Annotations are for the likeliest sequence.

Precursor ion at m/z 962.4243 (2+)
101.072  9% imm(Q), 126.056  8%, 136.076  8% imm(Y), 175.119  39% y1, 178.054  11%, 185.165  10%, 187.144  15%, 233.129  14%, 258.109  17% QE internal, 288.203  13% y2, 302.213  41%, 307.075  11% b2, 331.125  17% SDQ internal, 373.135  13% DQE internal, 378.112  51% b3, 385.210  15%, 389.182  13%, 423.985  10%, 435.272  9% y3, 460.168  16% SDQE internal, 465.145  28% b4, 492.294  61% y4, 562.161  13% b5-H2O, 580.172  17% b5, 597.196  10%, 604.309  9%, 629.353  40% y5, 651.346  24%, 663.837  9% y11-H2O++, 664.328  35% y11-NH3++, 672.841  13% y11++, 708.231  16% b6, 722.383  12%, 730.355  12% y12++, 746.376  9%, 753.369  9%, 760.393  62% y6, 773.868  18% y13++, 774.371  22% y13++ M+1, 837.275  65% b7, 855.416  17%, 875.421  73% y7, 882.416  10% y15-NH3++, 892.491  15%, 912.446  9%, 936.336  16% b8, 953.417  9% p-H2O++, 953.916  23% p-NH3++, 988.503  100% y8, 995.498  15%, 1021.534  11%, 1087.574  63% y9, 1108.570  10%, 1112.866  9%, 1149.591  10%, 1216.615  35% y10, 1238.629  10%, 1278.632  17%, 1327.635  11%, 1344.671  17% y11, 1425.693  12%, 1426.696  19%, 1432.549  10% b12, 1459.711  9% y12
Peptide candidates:
#1 C[Pyro-carbamidomethyl]YASDQEVLDMHGFLR 75%
#2 something else 25%

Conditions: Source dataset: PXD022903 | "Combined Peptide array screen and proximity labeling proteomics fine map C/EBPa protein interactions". Sampled organism(s): Homo sapiens. Conditions of this sample: strain: NB4; material: cells; extract: neutravidin pulldown of biotinylated proteins; method: BioID, label-free DDA, Q Exactive HF-X. The digest was prepared with trypsin. Dissociation method: HCD.